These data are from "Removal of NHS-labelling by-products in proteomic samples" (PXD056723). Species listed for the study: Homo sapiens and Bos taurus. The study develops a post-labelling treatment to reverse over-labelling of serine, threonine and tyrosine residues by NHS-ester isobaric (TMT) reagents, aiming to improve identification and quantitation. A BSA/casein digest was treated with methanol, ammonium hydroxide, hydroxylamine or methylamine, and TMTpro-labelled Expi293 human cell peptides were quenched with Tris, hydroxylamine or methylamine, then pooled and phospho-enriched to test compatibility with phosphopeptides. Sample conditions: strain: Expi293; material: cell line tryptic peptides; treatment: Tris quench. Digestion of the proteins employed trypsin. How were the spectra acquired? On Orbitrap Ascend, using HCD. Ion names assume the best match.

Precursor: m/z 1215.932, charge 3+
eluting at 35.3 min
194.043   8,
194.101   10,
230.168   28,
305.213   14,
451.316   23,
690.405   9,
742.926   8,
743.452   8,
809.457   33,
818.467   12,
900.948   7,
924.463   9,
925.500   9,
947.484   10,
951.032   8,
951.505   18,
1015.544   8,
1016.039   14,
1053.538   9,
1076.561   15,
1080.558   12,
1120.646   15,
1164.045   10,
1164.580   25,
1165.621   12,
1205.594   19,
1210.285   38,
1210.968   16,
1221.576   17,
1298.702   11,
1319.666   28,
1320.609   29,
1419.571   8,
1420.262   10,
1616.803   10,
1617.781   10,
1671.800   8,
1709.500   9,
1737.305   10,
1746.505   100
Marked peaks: y1 = 451.316; y4 = 809.457; y7++ = 742.926; y12++ = 1015.544; b3 = 690.405; b4 = 818.467; b6 = 1076.561; b7 = 1205.594; b8 = 1319.666; b11 = 1616.803; precursor-NH3+++ = 1210.285; cleaved tag = 305.213; y12++ M+1 = 1016.039
Proposed peptide: (+42.01)-SQK(+304.21)QEEENPAEETGEEK(+304.21)QDTQEK(+304.21) - 90%
PTMs: acetylation on the N-terminus, a TMTpro tag on K3, a TMTpro tag on K17 and a TMTpro tag on K23
Chemical formula: C133[13C]21H248N34[15N]6O60
Monoisotopic mass: 3644.8111 Da
Backbone bonds with an ion: 9 of 22
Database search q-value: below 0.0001
Observed mass: 3644.774 Da